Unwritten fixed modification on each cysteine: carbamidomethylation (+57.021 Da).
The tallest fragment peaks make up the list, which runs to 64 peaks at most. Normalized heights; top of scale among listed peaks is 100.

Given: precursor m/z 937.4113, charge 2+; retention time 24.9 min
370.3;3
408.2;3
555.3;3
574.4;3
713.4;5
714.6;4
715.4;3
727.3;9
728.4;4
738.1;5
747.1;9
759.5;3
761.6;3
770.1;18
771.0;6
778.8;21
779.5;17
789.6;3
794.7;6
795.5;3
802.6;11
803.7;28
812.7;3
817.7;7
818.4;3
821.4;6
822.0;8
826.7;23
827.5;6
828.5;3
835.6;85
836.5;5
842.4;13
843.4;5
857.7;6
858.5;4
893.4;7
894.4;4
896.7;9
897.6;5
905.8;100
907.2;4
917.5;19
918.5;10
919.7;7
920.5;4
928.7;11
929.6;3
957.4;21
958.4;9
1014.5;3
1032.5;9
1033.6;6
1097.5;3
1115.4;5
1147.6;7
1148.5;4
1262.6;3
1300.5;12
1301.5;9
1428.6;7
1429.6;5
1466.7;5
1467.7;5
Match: AAQHGM(ox)DDDGTGQKQIW
Probability: 99%
Lower-ranked matches: n/a
Molecular formula: C77H116N24O29S
Protein: Gelsolin (GSN, P06396)
Species: Homo sapiens
Observed mass: 1872.808 Da
Order not fixed by the main ion series: A1-Q3, G5-M6, G10-T11, G12-Q13
Peak identities:
mz,ion
408.2,b4
574.4,y4
727.3,b7
728.4,b7 isotope
759.5,y6
778.8,b15(2+)
802.6,y14(2+)
835.6,b16(2+)
842.4,b8
843.4,b8 isotope
917.5,y8
918.5,y8 isotope
928.7,precursor-H2O(2+)
957.4,b9
958.4,b9 isotope
1032.5,y9
1033.6,y9 isotope
1097.5,b11-H2O
1115.4,b11
1147.6,y10
1148.5,y10 isotope
1262.6,y11
1300.5,b13
1301.5,b13 isotope
1428.6,b14
1429.6,b14 isotope
1466.7,y13
1467.7,y13 isotope

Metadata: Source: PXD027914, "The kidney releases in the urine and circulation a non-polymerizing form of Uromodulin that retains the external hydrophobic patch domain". Species of origin: Homo sapiens. Conditions of this sample: method: Orbitrap Fusion Lumos, chymotrypsin digest, CID. Enzymatic digestion was performed using chymotrypsin. Fragmented using CID. Low-resolution MS/MS; allow 0.5 m/z on fragment masses.